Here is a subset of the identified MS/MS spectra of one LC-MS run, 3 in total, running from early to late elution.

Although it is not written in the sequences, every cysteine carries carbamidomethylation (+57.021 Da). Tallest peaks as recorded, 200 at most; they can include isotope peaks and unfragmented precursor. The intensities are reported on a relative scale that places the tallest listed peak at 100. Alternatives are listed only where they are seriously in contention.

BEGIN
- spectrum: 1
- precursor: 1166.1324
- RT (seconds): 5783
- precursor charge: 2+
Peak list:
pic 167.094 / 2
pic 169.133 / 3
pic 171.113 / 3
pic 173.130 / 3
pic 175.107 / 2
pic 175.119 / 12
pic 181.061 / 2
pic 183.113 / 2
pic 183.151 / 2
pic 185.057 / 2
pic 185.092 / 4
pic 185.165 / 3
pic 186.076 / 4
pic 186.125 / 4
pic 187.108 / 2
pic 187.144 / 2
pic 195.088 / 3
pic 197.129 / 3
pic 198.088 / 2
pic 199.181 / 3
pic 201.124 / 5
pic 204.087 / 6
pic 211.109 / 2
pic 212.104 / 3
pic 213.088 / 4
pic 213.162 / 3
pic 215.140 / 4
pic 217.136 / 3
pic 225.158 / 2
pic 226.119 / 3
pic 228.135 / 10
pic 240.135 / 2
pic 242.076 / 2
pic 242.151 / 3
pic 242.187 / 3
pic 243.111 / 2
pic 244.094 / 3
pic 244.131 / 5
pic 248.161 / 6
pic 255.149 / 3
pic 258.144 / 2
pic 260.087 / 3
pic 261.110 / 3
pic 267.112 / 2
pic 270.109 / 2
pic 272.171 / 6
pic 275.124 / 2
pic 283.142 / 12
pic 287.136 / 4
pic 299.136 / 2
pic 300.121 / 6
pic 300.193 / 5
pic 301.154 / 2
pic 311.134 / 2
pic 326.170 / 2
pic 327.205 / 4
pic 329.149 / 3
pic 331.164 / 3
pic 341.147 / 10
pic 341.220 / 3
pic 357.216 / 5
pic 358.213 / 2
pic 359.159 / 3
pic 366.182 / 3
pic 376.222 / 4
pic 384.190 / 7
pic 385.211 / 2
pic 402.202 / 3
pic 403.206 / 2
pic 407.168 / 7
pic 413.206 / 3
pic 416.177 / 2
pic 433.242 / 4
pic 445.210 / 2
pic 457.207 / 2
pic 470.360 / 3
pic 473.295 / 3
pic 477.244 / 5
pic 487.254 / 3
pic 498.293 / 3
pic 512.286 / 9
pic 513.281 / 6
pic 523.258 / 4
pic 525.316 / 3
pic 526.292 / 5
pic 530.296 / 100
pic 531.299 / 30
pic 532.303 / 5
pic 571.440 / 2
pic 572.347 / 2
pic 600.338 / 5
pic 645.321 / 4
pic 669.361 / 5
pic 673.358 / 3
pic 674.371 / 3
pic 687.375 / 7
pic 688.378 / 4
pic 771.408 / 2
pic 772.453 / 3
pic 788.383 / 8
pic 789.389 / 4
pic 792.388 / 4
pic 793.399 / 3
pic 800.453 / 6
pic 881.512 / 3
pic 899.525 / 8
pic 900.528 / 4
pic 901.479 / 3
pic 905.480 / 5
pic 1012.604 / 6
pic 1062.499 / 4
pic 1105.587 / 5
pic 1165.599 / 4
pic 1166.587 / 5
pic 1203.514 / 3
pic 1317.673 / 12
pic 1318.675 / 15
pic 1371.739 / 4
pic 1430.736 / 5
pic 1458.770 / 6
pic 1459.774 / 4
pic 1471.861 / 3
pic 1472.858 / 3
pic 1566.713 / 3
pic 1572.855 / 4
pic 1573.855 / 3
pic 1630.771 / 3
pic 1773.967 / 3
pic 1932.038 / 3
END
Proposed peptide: IKDGSVSIVLPDSILFDPGQTK via the M+2 peak
Probability correct: 90%
Runners-up: none
Mods: none | Chemical formula: C105H173N25O34 | Calculated monoisotopic mass: 2328.2577 Da | Cleavages seen: 15 of 21 | From protein: Flagellar motor rotation protein MotB (motB, Q1PWX8) | Residues whose order the peaks leave open: I1-K2, G4-V6, P11-D12, S13-I14, T21-K22
Fragment assignments: 530.30 is y5; 531.30 is y5 isotope; 1318.68 is y12 isotope; 283.14 is internal-PGQ; 1317.67 is y12; 512.29 is y5-18; 899.53 is b9; 384.19 is internal-PGQT; 687.38 is b7; 248.16 is y2; 300.12 is internal-PDS; 1012.60 is b10; 800.45 is b8; 1105.59 is y10; 600.34 is b6; 669.36 is b7-18; 300.19 is internal-VSI; 1430.74 is y13; 357.22 is b3; 244.13 is internal-GSV; 532.30 is y5 2nd isotope; 526.29 is internal-PDSIL; 905.48 is y8; 645.32 is y6; 688.38 is b7 isotope; 376.22 is y3; 792.39 is y7; 287.14 is internal-GQT; 433.24 is y4; 900.53 is b9 isotope; 226.12 is internal-GSV-18; 242.19 is b2; 359.16 is internal-DGSV; 413.21 is internal-LPDS; 331.16 is internal-GSVS; 673.36 is internal-PDSILF; 260.09 is internal-DGS; 881.51 is b9-18; 301.15 is internal-KDG; 358.21 is y3-18; 242.08 is internal-DGS-18; 270.11 is internal-DPG; 225.16 is b2-17; 326.17 is internal-LPD

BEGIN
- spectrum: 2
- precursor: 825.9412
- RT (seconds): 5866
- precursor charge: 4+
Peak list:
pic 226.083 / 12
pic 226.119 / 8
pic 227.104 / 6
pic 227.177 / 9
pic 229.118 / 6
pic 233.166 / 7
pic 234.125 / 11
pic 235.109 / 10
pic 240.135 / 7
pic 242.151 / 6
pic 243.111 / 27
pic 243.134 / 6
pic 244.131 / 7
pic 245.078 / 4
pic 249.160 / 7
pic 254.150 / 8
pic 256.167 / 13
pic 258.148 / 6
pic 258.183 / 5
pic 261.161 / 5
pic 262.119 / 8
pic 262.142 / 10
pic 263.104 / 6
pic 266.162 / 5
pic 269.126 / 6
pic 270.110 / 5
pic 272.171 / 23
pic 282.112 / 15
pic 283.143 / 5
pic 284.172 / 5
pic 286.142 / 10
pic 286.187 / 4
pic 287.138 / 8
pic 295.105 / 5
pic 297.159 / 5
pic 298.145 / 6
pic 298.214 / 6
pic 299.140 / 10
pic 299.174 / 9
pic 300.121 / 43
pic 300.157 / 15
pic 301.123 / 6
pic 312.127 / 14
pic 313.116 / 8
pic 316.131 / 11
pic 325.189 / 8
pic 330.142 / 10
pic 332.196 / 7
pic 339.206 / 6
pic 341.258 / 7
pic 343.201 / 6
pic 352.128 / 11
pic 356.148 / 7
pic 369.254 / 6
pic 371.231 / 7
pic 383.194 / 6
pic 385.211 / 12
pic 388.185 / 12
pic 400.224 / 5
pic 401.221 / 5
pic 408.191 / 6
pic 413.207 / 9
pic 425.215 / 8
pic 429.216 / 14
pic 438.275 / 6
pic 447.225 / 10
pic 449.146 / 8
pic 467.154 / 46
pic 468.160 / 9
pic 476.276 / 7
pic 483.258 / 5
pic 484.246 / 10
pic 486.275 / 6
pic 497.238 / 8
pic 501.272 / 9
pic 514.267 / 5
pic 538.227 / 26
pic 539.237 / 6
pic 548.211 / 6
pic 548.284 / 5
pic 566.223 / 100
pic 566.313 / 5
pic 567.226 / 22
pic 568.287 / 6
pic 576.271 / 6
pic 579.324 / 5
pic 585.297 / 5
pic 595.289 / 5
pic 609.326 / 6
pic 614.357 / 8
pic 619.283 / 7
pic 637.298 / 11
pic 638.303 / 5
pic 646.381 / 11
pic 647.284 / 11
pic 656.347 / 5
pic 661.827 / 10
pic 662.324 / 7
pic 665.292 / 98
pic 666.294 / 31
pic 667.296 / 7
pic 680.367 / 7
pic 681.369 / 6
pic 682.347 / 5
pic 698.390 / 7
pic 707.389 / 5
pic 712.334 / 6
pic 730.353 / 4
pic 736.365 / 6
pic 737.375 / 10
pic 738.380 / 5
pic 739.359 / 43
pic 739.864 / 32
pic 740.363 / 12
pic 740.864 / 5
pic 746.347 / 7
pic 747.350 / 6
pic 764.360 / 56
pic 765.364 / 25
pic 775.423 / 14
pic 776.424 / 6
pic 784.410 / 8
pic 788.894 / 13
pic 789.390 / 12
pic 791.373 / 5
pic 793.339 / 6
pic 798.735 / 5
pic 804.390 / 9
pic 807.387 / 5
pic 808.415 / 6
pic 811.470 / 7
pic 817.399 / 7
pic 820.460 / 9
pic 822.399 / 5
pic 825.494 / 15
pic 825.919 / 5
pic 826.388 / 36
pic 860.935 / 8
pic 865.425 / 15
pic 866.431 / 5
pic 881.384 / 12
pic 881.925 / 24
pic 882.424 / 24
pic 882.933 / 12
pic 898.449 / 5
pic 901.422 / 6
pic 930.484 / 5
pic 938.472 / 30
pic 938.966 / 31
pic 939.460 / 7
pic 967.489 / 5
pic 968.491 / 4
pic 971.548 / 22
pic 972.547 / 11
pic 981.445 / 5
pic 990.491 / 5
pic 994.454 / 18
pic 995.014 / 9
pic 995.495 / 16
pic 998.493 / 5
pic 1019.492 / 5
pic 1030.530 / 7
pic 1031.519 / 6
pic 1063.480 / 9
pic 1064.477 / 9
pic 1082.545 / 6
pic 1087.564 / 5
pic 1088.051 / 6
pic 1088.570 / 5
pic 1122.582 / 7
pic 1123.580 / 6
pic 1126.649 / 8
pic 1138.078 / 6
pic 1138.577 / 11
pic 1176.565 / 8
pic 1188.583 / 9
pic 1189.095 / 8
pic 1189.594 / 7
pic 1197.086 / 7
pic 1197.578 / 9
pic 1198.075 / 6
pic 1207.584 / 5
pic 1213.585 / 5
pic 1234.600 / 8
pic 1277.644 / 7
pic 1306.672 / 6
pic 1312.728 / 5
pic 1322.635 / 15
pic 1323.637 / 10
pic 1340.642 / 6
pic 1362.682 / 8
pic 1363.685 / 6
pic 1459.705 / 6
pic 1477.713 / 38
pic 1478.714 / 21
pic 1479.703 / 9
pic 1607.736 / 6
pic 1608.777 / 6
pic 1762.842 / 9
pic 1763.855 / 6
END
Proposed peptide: NGASIAALLLTTNAIIGEVPEEKEGAGASTHKH via the M+1 peak
Probability correct: 95%
Runners-up: none
Mods: none | Chemical formula: C142H235N41O49 | Calculated monoisotopic mass: 3298.7157 Da | Cleavages seen: 20 of 32 | From protein: Chaperonin GroEL (groEL, Q1PZK4) | Residues whose order the peaks leave open: N1-A3, I5-A6, G17-E18, P20-E22, K23-E24, G27-H31, K32-H33
Fragment assignments: 739.36 is y14^2; 1477.71 is y14; 739.86 is y14^2 isotope; 938.97 is y18^2 isotope; 938.47 is y18^2; 243.11 is b3; 882.42 is y17^2 isotope; 881.93 is y17^2; 1478.71 is y14 isotope; 865.43 is y9; 300.16 is internal-IGE; 312.13 is b4-18; 788.89 is y15^2; 256.17 is internal-IAA; 740.36 is y14^2 2nd isotope; 226.08 is b3-17; 882.93 is y17^2 2nd isotope; 789.39 is y15^2 isotope; 388.19 is internal-TTNA; 1138.58 is y22^2 isotope; 330.14 is b4; 286.14 is internal-GEV; 484.25 is internal-PEEK; 737.38 is y7; 1762.84 is y17; 1188.58 is y23^2; 299.17 is internal-NAI; 995.01 is y19^2; 1126.65 is b12; 1234.60 is y12-17; 497.24 is b6-17; 425.22 is b5-18; 1189.10 is y23^2 isotope; 287.14 is internal-TNA; 313.12 is b4-17; 356.15 is internal-PEE; 1122.58 is y11; 680.37 is b8-18; 698.39 is b8; 1189.59 is y23^2 2nd isotope; 939.46 is y18^2 2nd isotope; 1030.53 is y20^2; 811.47 is b9; 369.25 is internal-IAAL; 298.21 is internal-ALL; 1763.86 is y17 isotope; 343.20 is internal-ASIA; 681.37 is b8-18 isotope; 1123.58 is y11 isotope; 808.42 is y8; 383.19 is internal-GEVP; 269.13 is internal-TNA-18; 1138.08 is y22^2; 1459.71 is y14-18; 866.43 is y9 isotope; 284.17 is y2; 400.22 is internal-TNAI; 585.30 is b7; 514.27 is b6; 1087.56 is y21^2; 266.16 is y2-18; 740.86 is y14^2 3rd isotope; 791.37 is y8-17; 738.38 is y7 isotope; 730.35 is y14-18^2

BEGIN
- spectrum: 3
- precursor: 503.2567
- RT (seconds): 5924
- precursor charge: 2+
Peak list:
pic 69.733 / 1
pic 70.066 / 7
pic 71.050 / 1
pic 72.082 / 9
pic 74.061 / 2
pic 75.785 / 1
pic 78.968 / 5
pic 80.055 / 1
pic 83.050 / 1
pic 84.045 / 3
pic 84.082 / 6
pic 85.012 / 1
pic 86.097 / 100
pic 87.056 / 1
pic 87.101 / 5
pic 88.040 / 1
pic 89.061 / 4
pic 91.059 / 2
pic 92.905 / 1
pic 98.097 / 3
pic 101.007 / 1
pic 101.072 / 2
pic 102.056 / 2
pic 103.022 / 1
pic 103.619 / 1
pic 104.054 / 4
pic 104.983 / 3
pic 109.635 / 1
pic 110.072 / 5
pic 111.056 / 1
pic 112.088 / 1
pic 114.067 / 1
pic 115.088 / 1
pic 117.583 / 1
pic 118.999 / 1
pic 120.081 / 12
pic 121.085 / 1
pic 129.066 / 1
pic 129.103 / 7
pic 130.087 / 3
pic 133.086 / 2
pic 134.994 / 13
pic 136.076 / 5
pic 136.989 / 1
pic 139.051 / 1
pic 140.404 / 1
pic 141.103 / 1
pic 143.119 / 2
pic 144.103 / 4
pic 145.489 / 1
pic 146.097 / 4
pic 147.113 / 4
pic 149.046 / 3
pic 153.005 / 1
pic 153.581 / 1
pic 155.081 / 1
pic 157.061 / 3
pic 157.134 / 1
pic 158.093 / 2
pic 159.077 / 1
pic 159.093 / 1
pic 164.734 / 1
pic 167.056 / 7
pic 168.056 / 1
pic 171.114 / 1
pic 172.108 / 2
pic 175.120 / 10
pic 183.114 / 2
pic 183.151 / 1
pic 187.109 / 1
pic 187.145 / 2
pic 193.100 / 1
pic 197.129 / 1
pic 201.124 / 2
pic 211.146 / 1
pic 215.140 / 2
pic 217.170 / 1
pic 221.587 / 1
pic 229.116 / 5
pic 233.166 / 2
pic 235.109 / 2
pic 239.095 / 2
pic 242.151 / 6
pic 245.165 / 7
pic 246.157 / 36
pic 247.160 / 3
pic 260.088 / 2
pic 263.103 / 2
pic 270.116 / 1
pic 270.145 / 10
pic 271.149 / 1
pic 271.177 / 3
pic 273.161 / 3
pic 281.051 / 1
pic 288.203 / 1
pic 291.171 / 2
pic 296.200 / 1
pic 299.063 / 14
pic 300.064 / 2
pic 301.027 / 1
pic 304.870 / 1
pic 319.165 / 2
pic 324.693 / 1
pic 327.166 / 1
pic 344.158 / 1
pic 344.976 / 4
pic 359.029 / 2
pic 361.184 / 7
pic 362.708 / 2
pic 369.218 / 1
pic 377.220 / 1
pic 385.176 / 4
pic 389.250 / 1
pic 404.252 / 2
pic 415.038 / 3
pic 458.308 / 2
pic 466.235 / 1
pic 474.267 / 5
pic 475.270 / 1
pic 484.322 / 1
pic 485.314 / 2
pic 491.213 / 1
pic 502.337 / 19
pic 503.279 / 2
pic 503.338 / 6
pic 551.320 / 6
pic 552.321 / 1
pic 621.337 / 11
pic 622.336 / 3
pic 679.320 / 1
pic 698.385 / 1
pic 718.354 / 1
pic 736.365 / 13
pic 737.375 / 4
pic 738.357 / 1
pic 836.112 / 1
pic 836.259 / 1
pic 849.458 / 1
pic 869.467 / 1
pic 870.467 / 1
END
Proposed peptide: [+27.9949]-GALDFLDAR
Probability correct: 85%
Runners-up: something else, 15%
Mods: formylation on the N-terminus | Chemical formula: C44H68N12O15 | Calculated monoisotopic mass: 1004.4927 Da | Cleavages seen: 7 of 8 | From protein: Putative PQQ biosynthesis protein C (pqqC, Q1PYI1) | Residues whose order the peaks leave open: G1-A2
Fragment assignments: 86.10 is immonium L/I; 246.16 is y2; 736.37 is y6; 120.08 is immonium F; 621.34 is y5; 270.15 is b3; 175.12 is y1; 361.18 is y3; 242.15 is a3; 87.10 is immonium L/I isotope; 474.27 is y4; 737.38 is y6 isotope; 385.18 is b4; 247.16 is y2 isotope; 622.34 is y5 isotope; 157.06 is b2; 158.09 is y1-17; 263.10 is internal-DF; 235.11 is internal-DF-28; 112.09 is immonium R-17; 475.27 is y4 isotope; 344.16 is y3-17; 129.07 is a2; 121.09 is immonium F isotope; 139.05 is b2-18; 271.15 is b3 isotope; 718.35 is y6-18; 88.04 is immonium D; 491.21 is internal-DFLD

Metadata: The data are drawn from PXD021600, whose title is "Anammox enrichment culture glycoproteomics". The study covers Candidatus Kuenenia stuttgartensis and Candidatus Brocadia sapporoensis. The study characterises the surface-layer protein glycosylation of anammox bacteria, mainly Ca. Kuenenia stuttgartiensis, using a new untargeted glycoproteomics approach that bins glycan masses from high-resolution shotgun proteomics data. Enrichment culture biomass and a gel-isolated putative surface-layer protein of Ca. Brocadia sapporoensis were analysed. The sample: material: enrichment culture biomass. Digestion enzyme: trypsin. Fragmentation was carried out by HCD, with Q Exactive as the instrument.